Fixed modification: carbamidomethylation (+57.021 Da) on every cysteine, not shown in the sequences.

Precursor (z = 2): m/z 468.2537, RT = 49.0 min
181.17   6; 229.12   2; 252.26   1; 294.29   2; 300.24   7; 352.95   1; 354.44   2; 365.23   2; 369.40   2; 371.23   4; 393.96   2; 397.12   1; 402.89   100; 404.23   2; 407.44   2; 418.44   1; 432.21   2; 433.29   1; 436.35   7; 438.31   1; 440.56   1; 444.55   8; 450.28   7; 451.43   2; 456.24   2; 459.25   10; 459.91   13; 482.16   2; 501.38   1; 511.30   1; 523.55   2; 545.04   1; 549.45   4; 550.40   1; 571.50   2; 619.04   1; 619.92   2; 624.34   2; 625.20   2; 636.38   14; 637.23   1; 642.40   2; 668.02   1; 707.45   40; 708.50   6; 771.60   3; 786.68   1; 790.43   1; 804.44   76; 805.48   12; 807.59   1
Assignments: 294.29 is y2 | 365.23 is y3 | 436.35 is y4 | 549.45 is y5 | 636.38 is y6 | 707.45 is y7 | 354.44 is y7++ | 804.44 is y8 | 402.89 is y8++ | 300.24 is b3 | 393.96 is y8-H2O++ | 771.60 is b8-H2O | 459.25 is precursor-H2O++ | 550.40 is y5 isotope | 637.23 is y6 isotope | 708.50 is y7 isotope | 805.48 is y8 isotope
Rank 1: MPASIAAFK
Estimated probability: 99%
Other contenders: none in contention
Calculated mass: 934.4946 Da
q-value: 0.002
Observed mass: 934.493 Da
Peptide ends: one end was not made by the enzyme
Order taken from the database: F8-K9

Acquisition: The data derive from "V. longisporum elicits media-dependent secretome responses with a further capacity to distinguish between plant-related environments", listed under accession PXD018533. Derived from Verticillium longisporum. The peptides result from digestion with trypsin. Note that the data were acquired on LTQ Orbitrap Velos with CID fragmentation. Fragment masses are of low resolution, good to about 0.5 m/z.